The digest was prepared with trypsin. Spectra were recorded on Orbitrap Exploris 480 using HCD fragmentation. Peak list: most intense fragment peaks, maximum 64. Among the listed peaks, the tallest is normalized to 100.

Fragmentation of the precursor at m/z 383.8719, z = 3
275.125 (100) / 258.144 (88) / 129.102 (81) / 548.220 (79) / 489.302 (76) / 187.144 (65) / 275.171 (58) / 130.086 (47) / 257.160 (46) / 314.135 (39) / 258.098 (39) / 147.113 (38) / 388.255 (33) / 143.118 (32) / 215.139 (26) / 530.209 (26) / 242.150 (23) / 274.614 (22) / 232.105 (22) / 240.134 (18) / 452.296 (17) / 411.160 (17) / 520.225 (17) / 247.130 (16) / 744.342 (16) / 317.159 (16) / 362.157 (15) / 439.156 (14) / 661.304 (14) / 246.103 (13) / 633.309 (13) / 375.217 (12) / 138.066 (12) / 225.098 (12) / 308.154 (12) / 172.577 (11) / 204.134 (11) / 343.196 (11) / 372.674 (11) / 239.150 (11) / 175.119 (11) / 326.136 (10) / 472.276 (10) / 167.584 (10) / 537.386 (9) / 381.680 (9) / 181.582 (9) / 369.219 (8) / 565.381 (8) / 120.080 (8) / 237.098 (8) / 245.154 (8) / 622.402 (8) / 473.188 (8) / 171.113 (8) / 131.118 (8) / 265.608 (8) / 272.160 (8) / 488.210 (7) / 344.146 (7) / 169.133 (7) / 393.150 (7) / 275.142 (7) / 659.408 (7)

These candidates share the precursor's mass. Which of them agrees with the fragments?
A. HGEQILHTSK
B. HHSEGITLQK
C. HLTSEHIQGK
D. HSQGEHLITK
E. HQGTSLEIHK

Option B, HHSEGITLQK. Count of matched b and y ions: 1 for A, 15 for B, 2 for C, 2 for D and 1 for E.

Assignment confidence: confident, 99%
Interpreted peaks: b2 = 275.13, y2-NH3 = 258.14, y1-H2O = 129.10, b5 = 548.22, y4 = 489.30, internal-IT-CO = 187.14, y2 = 275.17, y1-NH3 = 130.09, y2-H2O = 257.16, y1 = 147.11, y3 = 388.26, internal-GI-CO = 143.12, internal-IT = 215.14, b5-H2O = 530.21, internal-LQ = 242.15, b5++ = 274.61, internal-HSEG = 411.16, a5 = 520.23, a2 = 247.13, b7-H2O = 744.34, b3 = 362.16, b6 = 661.30, b4++ = 246.10, a6 = 633.31, b2++ = 138.07, internal-HS = 225.10, b3-H2O++ = 172.58, internal-TLQ = 343.20, b7-H2O++ = 372.67, y4-NH3 = 472.28, b7++ = 381.68, b3++ = 181.58, b4-H2O++ = 237.10, y4++ = 245.15, b4-H2O = 473.19, internal-GI = 171.11, b5-H2O++ = 265.61, internal-GIT = 272.16, b3-H2O = 344.15, y6 = 659.41